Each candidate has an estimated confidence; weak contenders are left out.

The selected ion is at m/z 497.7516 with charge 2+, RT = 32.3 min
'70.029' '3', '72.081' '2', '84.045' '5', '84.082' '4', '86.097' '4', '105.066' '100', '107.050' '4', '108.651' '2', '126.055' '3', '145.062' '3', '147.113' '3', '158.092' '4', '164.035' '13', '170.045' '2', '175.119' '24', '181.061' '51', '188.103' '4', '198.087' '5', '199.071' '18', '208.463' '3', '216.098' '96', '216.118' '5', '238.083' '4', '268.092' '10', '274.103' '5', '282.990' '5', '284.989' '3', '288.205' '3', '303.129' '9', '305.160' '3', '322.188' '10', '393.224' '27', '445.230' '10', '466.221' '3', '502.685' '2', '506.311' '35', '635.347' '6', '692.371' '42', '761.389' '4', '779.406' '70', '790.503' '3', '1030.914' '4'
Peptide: SQSGELAFR
Confidence in the match: 99%
Elemental formula: C42H67N13O15
Precursor mass error: +0.7 ppm
Explained intensity: 62%
Cleavages seen: 7 of 8
Precursor neutral mass: 993.489 Da
Order not fixed by the main ion series: S1-Q2
Fragment assignments:
mz,ion
84.045,Imm-E-H2O
86.097,Imm-L/I
145.062,internal SG
158.092,y1-NH3
175.119,y1
188.103,a2
198.087,b2-H2O
199.071,b2-NH3
216.098,b2
274.103,internal SGE
303.129,b3
305.160,y2-NH3
322.188,y2
393.224,y3
445.230,y8-H2O 2+
506.311,y4
635.347,y5
692.371,y6
761.389,y7-H2O
779.406,y7

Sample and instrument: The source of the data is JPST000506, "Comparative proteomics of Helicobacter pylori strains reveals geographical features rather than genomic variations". Recorded for this sample: organism: Helicobacter pylori. The protease here was trypsin.